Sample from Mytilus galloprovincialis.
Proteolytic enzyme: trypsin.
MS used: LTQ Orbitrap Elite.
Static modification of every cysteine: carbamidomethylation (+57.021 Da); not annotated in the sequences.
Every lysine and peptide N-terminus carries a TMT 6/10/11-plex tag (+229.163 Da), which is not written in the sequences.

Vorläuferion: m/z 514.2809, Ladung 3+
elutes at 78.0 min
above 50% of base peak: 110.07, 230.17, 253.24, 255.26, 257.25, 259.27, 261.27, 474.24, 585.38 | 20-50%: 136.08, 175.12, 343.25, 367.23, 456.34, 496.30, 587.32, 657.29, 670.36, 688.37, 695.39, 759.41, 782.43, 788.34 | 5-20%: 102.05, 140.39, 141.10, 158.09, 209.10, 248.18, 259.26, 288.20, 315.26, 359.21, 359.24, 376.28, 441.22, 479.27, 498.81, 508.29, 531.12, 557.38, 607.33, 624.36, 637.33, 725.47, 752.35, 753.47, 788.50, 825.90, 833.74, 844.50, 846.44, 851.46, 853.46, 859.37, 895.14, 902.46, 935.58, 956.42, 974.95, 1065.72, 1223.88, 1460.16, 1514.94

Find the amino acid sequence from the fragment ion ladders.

The 3+ precursor ion, m/z 514.2809, has neutral mass 1539.821 Da.

y-ion ladder, read starting at the C-terminus, from H2O plus a proton (19.018):
y1 175.12: +156.10 = R
y2 288.20: +113.08 = L/I
y3 359.24: +71.04 = A
y4 496.30: +137.06 = H
y5 624.36: +128.06 = Q
y6 695.39: +71.03 = A
y7 782.43: +87.04 = S
y8 853.46: +71.03 = A
From the last y ion up to MH+: 687.37 = a gap that this step does not resolve

b-ion ladder, read starting at the N-terminus, from a single proton (1.007):
b1 359.21: +358.20 = E with the terminal +229.16
b2 474.24: +115.03 = D
b3 587.32: +113.08 = L/I
b4 688.37: +101.05 = T
b5 759.41: +71.04 = A
b6 846.44: +87.03 = S

The matched peptide is EDITASAQHALR, calculated mass 1539.821 Da. The masses do not tell L from I, so that choice is not read from the ladders.

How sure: high, 99%
Peak annotations: 102.05: Imm-E; 110.07: Imm-H; 158.09: y1-NH3+; 175.12: y1+; 230.17: whole tag; 288.20: y2+; 359.21: b1+; 359.24: y3+; 474.24: b2+; 479.27: y4-NH3+; 496.30: y4+; 587.32: b3+; 607.33: y5-NH3+; 624.36: y5+; 670.36: b4-H2O+; 688.37: b4+; 695.39: y6+; 759.41: b5+; 782.43: y7+; 846.44: b6+; 853.46: y8+
Probably co-isolated: HYSGLDEAVYR [z=3] - 508.29: y4+; 637.33: y5+; 752.35: y6+; 902.46: b6+